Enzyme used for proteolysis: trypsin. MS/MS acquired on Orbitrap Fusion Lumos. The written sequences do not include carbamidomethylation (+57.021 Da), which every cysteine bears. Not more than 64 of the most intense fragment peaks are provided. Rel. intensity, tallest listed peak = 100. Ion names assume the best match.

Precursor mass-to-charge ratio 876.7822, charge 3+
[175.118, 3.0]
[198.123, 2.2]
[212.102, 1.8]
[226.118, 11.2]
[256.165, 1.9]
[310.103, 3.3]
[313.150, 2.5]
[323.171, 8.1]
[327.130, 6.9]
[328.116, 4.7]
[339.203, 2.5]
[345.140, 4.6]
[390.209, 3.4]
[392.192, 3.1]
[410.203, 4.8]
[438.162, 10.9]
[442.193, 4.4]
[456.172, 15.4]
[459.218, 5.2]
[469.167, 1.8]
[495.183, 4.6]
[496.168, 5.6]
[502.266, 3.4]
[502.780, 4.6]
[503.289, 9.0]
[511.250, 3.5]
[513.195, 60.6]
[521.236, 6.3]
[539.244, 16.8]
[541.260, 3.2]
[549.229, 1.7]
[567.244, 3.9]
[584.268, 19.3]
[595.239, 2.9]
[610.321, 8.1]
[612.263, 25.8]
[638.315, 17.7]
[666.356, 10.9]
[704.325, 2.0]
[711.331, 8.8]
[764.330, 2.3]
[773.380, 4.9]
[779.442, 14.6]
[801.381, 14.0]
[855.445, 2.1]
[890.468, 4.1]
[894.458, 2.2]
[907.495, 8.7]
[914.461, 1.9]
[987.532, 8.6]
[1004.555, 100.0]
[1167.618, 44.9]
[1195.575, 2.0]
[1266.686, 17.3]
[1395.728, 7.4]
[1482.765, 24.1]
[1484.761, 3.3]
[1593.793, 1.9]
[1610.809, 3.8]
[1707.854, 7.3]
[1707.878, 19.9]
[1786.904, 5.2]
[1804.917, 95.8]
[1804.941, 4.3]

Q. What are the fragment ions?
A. [(175.118, "y1 +R"), (390.209, "y3 +NT"), (503.289, "y4 +I"), (666.356, "y5 +Y"), (779.442, "y6 +L"), (907.495, "y7 +Q"), (1004.555, "y8 +P"), (502.780, "y8 2+"), (1167.618, "y9 +Y"), (1266.686, "y10 +V"), (1395.728, "y11 +E"), (1482.765, "y12 +S"), (1610.809, "y13 +Q"), (1707.878, "y14 +P"), (1804.917, "y15 +P"), (328.116, "b3 +(-17.03)-QDT"), (456.172, "b4 +Q"), (513.195, "b5 +G"), (612.263, "b6 +V"), (711.331, "b7 +V"), (890.468, "y7-NH3"), (987.532, "y8-NH3"), (1593.793, "y13-NH3"), (1786.904, "y15-H2O"), (894.458, "y15-NH3 2+"), (310.103, "b3-H2O"), (438.162, "b4-H2O"), (495.183, "b5-H2O"), (496.168, "b5-NH3"), (595.239, "b6-NH3"), (584.268, "a6"), (198.123, "internal PQ-CO"), (226.118, "internal PQ"), (256.165, "internal GVV"), (313.150, "internal PQS"), (323.171, "internal PPQ"), (327.130, "internal DTQ-H2O"), (339.203, "internal PQL"), (345.140, "internal DTQ"), (410.203, "internal PPQS"), (442.193, "internal PQSE"), (502.266, "internal YPQL"), (539.244, "internal PPQSE"), (541.260, "internal PQSEV"), (638.315, "internal PPQSEV"), (704.325, "internal PQSEVY")]

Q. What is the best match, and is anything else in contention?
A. (-17.03)-QDTQGVVLPPQSEVYPQLYINTR
Confidence: almost certain